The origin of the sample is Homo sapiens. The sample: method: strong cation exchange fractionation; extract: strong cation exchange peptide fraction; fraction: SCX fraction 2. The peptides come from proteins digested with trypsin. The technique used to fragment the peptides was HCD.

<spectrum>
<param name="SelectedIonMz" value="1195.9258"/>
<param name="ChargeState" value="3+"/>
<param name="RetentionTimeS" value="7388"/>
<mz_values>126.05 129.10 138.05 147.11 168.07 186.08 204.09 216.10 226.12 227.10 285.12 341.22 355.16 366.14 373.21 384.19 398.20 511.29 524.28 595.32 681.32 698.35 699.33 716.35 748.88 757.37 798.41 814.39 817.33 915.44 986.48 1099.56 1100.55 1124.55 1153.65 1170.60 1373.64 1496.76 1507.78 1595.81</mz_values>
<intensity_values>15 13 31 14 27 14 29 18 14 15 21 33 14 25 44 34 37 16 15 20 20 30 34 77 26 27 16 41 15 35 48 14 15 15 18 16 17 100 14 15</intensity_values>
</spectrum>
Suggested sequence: NTSVTNVPNMSQMQTSVGIVPTQAIATGPTADPEK isolated at M+1
Conf.: strong, 90%
Runners-up: none close
Elemental formula: C150H250N42O55S2
Share of listed intensity explained: 68%
Order not shown by the fragments: N1-T2, S3-V7, P8-I19, P21-Q23, P29-D32, P33-E34
Assignments: 129.10 -> y1-H2O; 147.11 -> y1; 216.10 -> b2; 227.10 -> internal PE; 285.12 -> b3-H2O; 373.21 -> y3; 384.19 -> b4-H2O; 398.20 -> internal PTQA; 511.29 -> internal PTQAI; 698.35 -> b7-H2O; 699.33 -> b7-NH3; 716.35 -> b7; 748.88 -> y15^2+; 757.37 -> y7; 798.41 -> y16^2+; 814.39 -> y8; 915.44 -> y9; 986.48 -> y10; 1099.56 -> y11; 1100.55 -> y11 isotope; 1170.60 -> y12; 1496.76 -> y15; 1595.81 -> y16